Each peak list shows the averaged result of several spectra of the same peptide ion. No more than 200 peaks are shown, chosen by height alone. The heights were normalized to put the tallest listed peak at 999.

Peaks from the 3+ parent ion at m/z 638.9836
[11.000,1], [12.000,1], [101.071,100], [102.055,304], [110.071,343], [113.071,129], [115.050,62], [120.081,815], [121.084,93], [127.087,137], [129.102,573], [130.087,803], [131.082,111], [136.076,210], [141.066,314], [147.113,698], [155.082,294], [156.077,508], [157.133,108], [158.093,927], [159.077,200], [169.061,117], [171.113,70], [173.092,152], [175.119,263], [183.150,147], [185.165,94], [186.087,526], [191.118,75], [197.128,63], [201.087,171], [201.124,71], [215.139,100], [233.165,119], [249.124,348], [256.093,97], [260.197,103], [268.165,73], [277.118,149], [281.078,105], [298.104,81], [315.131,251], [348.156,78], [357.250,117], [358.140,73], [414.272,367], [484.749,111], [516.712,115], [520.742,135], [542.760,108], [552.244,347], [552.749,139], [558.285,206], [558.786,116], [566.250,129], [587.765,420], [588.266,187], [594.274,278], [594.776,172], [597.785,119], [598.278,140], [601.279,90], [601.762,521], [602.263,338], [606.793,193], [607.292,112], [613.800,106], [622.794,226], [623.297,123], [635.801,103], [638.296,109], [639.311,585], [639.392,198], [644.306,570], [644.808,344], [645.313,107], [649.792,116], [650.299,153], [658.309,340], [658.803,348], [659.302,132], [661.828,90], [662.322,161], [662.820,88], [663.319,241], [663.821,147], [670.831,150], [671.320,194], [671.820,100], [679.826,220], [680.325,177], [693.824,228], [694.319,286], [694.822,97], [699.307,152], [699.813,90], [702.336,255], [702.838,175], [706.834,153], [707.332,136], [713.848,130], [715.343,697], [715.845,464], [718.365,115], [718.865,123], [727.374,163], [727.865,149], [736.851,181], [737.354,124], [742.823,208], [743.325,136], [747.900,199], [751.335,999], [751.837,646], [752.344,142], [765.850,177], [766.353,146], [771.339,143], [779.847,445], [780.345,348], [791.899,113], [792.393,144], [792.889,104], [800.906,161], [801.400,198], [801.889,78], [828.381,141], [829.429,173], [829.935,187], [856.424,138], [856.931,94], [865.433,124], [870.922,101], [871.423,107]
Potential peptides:
1. NAEFLQAYGVAIADGPLK plus a potassium ion in place of a proton (+37.956 Da), site not determined - 0.99
Protein's organism: Escherichia coli
Fragment ions: 101.071 (imm Q); 102.055 (imm E); 120.081 (imm F); 121.084 (imm F 13C); 129.102 (y1-H2O); 130.087 (y1-NH3); 136.076 (imm Y); 147.113 (y1); 158.093 (a2); 169.061 (b2-NH3); 186.087 (b2); 260.197 (y2); 268.165 (GPL internal); 298.104 (b3-NH3); 315.131 (b3); 348.156 (AEF internal); 357.250 (y3); 414.272 (y4); 661.828 (y13-H2O++); 662.322 (y13-NH3++); 662.820 (y13-NH3++ 13C); 670.831 (y13++); 718.365 (y14-H2O++); 718.865 (y14-NH3++); 727.374 (y14++); 727.865 (y14++ 13C); 791.899 (y15-H2O++); 792.393 (y15-NH3++); 792.889 (y15-NH3++ 13C); 800.906 (y15++); 801.400 (y15++ 13C); 801.889 (y15++ 13C2); 856.424 (y16-H2O++); 856.931 (y16-H2O++ 13C); 865.433 (y16++)

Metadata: The biological material was derived from Escherichia coli. Frag. method: HCD.